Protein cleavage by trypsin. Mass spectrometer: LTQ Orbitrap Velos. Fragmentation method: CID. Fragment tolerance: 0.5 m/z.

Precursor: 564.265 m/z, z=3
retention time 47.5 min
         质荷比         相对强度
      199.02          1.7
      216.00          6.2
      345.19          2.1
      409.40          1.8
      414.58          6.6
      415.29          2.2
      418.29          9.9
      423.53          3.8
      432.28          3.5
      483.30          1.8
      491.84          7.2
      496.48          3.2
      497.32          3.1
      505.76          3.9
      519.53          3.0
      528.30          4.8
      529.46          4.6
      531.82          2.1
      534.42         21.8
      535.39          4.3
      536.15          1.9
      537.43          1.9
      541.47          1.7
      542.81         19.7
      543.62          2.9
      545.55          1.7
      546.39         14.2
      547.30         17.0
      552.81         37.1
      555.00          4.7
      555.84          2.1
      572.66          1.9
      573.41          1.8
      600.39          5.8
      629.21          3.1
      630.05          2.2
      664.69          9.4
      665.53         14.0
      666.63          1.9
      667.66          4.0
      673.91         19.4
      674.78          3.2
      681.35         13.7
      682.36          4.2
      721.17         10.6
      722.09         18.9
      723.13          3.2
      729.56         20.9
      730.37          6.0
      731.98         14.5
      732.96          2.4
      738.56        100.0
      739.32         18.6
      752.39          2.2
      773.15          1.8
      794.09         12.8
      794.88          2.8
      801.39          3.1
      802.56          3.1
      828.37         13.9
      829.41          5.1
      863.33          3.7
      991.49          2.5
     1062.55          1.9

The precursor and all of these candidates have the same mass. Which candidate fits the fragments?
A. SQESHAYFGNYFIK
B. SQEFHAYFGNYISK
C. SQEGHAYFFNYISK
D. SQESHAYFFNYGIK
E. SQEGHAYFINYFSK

SQEFHAYFGNYISK, labeled B. Ion types: b and y; matched: 8 for A, 21 for B, 9 for C, 8 for D and 8 for E.

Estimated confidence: 99%
What each peak is: 345.19: b3; 414.58: y7++; 432.28: b7++; 505.76: b8++; 531.82: y9++; 534.42: b9++; 600.39: y10++; 629.21: b5; 664.69: y11-H2O++ or b11-NH3++; 673.91: y11++; 681.35: y6; 682.36: y6 13C; 729.56: b12++ or y12-H2O++; 738.56: y12++; 828.37: y7; 829.41: y7 13C; 863.33: b7; 991.49: y8; 1062.55: y9